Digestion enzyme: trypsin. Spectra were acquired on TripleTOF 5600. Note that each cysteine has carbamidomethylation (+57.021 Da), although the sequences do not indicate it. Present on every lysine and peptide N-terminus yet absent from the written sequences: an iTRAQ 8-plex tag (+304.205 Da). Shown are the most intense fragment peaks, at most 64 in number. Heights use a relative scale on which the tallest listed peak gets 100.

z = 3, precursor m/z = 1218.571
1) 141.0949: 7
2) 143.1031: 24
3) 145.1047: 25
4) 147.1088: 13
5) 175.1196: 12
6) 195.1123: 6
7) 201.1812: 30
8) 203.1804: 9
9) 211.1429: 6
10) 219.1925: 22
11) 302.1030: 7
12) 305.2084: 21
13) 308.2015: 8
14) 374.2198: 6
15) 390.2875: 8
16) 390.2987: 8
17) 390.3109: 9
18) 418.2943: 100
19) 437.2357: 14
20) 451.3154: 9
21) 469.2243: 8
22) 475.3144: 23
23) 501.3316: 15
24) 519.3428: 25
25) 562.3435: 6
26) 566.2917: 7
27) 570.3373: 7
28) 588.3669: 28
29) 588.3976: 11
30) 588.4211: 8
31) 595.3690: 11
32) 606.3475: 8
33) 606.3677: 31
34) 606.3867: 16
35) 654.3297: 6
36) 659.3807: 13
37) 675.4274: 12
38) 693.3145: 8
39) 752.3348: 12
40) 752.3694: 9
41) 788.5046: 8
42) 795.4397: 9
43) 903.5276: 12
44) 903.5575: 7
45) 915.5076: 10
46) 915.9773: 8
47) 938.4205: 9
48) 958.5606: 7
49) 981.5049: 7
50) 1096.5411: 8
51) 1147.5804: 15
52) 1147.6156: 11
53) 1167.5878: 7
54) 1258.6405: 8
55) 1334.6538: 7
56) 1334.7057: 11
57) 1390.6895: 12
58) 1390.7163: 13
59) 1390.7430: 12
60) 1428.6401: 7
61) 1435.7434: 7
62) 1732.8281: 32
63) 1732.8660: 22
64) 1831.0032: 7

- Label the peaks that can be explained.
  451.3154  y1 +K
595.3690  y3 +GS
795.4397  y5 +AE
981.5049  y7 +AD
1096.5411  y8 +D
1167.5878  y9 +A
1732.8660  y14
418.2943  b1 +L
475.3144  b2 +G
588.3976  b3 +L
675.4274  b4 +S
788.5046  b5 +I
903.5575  b6 +D
1147.6156  b8 +ED
1390.6895  b11 +AGD
390.2987  a1
437.2357  int(PPLE)
469.2243  int(PLEE)
305.2084  cleaved tag

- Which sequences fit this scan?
  LGLSIDEDAGDVDADMPPLEEADADAEGSK
Confidence: 99%
Lower-ranked matches: n/a

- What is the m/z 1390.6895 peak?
  m/z 1390.6895 corresponds to b11, i.e. the first 11 residues (LGLSIDEDAGD), charge 1+.

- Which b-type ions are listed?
  b1, b2, b3, b4, b5, b6, b8 and b11.

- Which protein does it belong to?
  Histidine kinase/HSP90-like ATPase domain-containing protein (Ahy_A01g004548, A0A445EWE1), residues 282 to 311.